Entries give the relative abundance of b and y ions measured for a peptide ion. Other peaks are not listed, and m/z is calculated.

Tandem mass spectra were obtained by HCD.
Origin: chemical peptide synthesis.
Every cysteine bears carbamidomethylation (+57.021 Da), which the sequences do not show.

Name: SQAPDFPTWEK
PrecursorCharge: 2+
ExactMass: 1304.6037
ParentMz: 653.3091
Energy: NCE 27
ions:
  - [147.1128, 20, "y1"]
  - [216.0979, 829, "b2"]
  - [276.1554, 20, "y2"]
  - [287.1350, 430, "b3"]
  - [462.2347, 20, "y3"]
  - [510.2453, 270, "y8²⁺"]
  - [545.7639, 180, "y9²⁺"]
  - [563.2824, 10, "y4"]
  - [646.2831, 20, "b6"]
  - [660.3351, 180, "y5"]
  - [807.4036, 150, "y6"]
  - [922.4305, 80, "y7"]
  - [1019.4833, 999, "y8"]
  - [1090.5204, 500, "y9"]

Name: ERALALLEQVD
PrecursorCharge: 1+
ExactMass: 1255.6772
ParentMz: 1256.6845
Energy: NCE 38
ions:
  - [134.0448, 205, "y1"]
  - [286.1510, 615, "b2"]
  - [357.1881, 256, "b3"]
  - [361.1718, 154, "y3"]
  - [470.2722, 359, "b4"]
  - [541.3093, 640, "b5"]
  - [654.3933, 282, "b6"]
  - [767.4774, 230, "b7"]
  - [896.5200, 999, "b8"]
  - [1024.5786, 692, "b9"]
  - [1123.6470, 307, "b10"]
  - [1127.6418, 435, "y10"]

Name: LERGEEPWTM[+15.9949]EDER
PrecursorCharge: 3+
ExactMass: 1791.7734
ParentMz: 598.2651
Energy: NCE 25
ions:
  - [175.1190, 43, "y1"]
  - [243.1339, 21, "b2"]
  - [304.1616, 344, "y2"]
  - [348.1369, 107, "y5²⁺"]
  - [357.6745, 86, "b6²⁺"]
  - [398.6607, 440, "y6²⁺"]
  - [399.2350, 21, "b3"]
  - [406.2009, 505, "b7²⁺"]
  - [419.1885, 107, "y3"]
  - [491.7004, 21, "y7²⁺"]
  - [499.2405, 322, "b8²⁺"]
  - [540.2267, 548, "y8²⁺"]
  - [548.2311, 322, "y4"]
  - [549.7643, 290, "b9²⁺"]
  - [585.2991, 129, "b5"]
  - [623.2820, 32, "b10²⁺"]
  - [687.8033, 21, "b11²⁺"]
  - [695.2665, 623, "y5"]
  - [714.3417, 924, "b6"]
  - [745.3168, 11, "b12²⁺"]
  - [775.8306, 32, "y12²⁺"]
  - [796.3141, 999, "y6"]
  - [809.8381, 11, "b13²⁺"]
  - [811.3945, 215, "b7"]
  - [840.3519, 21, "y13²⁺"]
  - [982.3935, 140, "y7"]
  - [997.4738, 301, "b8"]
  - [1079.4463, 43, "y8"]
  - [1098.5215, 43, "b9"]

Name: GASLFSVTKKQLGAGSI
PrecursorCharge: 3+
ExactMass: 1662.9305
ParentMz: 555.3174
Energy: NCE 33
ions:
  - [129.0659, 420, "b2"]
  - [132.1019, 480, "y1"]
  - [216.0979, 340, "b3"]
  - [219.1339, 230, "y2"]
  - [276.1554, 40, "y3"]
  - [329.1819, 100, "b4"]
  - [347.1925, 30, "y4"]
  - [404.2140, 70, "y5"]
  - [476.2504, 20, "b5"]
  - [501.8008, 70, "y10²⁺"]
  - [517.2980, 70, "y6"]
  - [551.3350, 90, "y11²⁺"]
  - [594.8510, 390, "y12²⁺"]
  - [630.8691, 30, "b12²⁺"]
  - [659.3799, 290, "b13²⁺"]
  - [668.3852, 999, "y13²⁺"]
  - [724.9272, 250, "y14²⁺"]
  - [768.4432, 699, "y15²⁺"]
  - [773.4516, 130, "y8"]
  - [803.9618, 70, "y16²⁺"]
  - [901.5466, 100, "y9"]
  - [1002.5942, 190, "y10"]
  - [1019.5884, 20, "b10"]
  - [1101.6626, 40, "y11"]
  - [1188.6947, 100, "y12"]
  - [1335.7631, 30, "y13"]

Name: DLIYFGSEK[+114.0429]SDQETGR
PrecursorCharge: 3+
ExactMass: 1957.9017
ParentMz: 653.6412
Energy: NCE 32
ions:
  - [175.1190, 60, "y1"]
  - [229.1183, 899, "b2"]
  - [232.1404, 140, "y2"]
  - [333.1881, 260, "y3"]
  - [342.2024, 330, "b3"]
  - [462.2307, 190, "y4"]
  - [505.2657, 40, "b4"]
  - [517.7467, 180, "y8²⁺"]
  - [582.2680, 80, "y9²⁺"]
  - [590.2892, 380, "y5"]
  - [625.7840, 190, "y10²⁺"]
  - [654.2947, 350, "y11²⁺"]
  - [705.3162, 330, "y6"]
  - [727.8290, 539, "y12²⁺"]
  - [792.3483, 999, "y7"]
  - [809.3606, 390, "y13²⁺"]
  - [865.9026, 60, "y14²⁺"]
  - [1034.4861, 360, "y8"]
  - [1163.5287, 160, "y9"]
  - [1250.5608, 130, "y10"]
  - [1307.5822, 370, "y11"]
  - [1454.6506, 80, "y12"]